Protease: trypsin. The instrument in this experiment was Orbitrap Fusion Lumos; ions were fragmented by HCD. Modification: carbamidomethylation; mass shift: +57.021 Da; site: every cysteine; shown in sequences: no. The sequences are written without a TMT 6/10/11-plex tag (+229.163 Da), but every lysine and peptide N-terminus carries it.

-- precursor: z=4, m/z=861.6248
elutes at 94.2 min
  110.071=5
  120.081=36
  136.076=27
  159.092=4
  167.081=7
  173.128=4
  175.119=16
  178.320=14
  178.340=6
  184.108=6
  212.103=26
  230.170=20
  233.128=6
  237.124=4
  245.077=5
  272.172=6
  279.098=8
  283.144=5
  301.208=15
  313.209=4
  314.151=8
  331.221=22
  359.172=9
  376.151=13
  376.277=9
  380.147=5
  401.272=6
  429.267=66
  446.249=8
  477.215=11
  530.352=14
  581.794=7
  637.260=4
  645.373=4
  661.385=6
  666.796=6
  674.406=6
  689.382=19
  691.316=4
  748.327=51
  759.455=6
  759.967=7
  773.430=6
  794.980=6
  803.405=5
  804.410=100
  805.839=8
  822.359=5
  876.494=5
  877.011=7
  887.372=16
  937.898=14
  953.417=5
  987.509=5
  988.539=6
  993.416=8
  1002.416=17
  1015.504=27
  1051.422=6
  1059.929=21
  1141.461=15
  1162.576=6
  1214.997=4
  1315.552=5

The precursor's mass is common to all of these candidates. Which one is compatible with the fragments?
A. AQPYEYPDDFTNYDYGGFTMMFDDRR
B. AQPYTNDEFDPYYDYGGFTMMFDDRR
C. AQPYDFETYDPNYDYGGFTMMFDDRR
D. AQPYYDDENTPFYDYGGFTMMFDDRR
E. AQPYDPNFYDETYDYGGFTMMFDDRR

The answer is E. How many b and y ions does each candidate match? 10 for A, 10 for B, 11 for C, 10 for D and 18 for E.

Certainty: 0.99
Peak annotations: 120.081 [Imm-F], 136.076 [Imm-Y], 175.119 [y1], 184.108 [PN-28 internal], 212.103 [PN internal], 230.170 [intact tag], 245.077 [DE internal], 279.098 [YD internal], 301.208 [b1], 313.209 [y2-18], 331.221 [y2], 359.172 [PNF internal], 376.151 [PYD internal], 380.147 [TYD internal], 401.272 [a2], 429.267 [b2], 446.249 [y3], 637.260 [PNFYD internal], 661.385 [a4], 666.796 [y11^2], 689.382 [b4], 691.316 [y5-17], 748.327 [y12^2], 804.410 [b5], 805.839 [y13^2], 822.359 [y6-17], 887.372 [y14^2], 937.898 [y15^2], 987.509 [a7], 993.416 [y16-18^2], 1002.416 [y16^2], 1015.504 [b7], 1051.422 [y17-17^2], 1059.929 [y17^2], 1141.461 [y18^2], 1162.576 [b8], 1214.997 [y19^2], 1315.552 [y11-17]